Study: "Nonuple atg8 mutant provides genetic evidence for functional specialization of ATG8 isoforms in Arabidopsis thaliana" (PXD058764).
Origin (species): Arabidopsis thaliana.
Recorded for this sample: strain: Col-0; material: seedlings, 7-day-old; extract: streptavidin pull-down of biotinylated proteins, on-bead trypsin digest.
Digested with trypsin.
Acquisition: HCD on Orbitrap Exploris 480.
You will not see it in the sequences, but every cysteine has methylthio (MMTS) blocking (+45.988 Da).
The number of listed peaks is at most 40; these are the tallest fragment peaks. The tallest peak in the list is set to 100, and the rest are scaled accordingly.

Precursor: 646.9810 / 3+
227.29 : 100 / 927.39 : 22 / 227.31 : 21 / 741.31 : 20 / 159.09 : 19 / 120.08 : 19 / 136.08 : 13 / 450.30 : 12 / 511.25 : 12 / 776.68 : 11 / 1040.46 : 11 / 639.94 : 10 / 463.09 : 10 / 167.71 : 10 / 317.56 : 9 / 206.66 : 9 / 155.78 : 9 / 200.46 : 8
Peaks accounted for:
511.25 → y5
741.31 → y7
927.39 → y8
1040.46 → y9
136.08 → Imm-Y
159.09 → Imm-W
Best candidate: IVSDEIELLWDDGYGSK [high]
Mods: none
Theoretical neutral mass: 1937.9258 Da
Intensity explained: 30%
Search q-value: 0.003
Protein match: Phytyl ester synthase 1, chloroplastic (PES1, Q9ZVN2)
Residues: 74-90
Taxon: Arabidopsis thaliana